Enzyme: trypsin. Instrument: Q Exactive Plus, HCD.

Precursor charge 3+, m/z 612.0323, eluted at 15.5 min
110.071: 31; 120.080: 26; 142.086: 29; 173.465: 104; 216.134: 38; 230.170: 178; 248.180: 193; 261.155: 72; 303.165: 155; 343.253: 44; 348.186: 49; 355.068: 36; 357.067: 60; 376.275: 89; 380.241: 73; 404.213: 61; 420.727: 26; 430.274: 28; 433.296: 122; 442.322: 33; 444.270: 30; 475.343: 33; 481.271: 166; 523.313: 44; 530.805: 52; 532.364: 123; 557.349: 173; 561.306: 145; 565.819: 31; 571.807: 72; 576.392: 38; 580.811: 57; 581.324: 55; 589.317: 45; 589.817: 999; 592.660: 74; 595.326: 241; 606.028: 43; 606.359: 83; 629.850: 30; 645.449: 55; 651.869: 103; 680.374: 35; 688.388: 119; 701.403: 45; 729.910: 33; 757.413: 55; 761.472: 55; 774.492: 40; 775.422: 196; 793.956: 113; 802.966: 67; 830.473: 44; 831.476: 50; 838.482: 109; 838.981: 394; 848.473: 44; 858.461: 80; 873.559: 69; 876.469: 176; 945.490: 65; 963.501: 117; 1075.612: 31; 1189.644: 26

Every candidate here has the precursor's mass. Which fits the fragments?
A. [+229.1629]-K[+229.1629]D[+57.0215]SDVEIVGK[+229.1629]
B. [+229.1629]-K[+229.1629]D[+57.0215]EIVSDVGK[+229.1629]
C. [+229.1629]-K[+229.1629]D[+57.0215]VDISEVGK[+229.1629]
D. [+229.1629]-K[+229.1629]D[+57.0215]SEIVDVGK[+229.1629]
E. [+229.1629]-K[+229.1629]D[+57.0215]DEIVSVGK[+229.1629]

A ([+229.1629]-K[+229.1629]D[+57.0215]SDVEIVGK[+229.1629]).

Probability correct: 90%
Fragment ions: 230.17 is tag ion, 376.28 is y(1), 380.24 is b(2) 2+, 433.30 is y(2), 481.27 is b(4) 2+, 530.81 is b(5) 2+, 532.36 is y(3), 595.33 is b(6) 2+, 606.03 is parent-H2O 3+, 606.36 is parent-NH3 3+, 645.45 is y(4), 651.87 is b(7) 2+, 701.40 is b(8) 2+, 729.91 is b(9) 2+, 774.49 is y(5), 873.56 is y(6), 1075.61 is y(8), 1189.64 is b(6)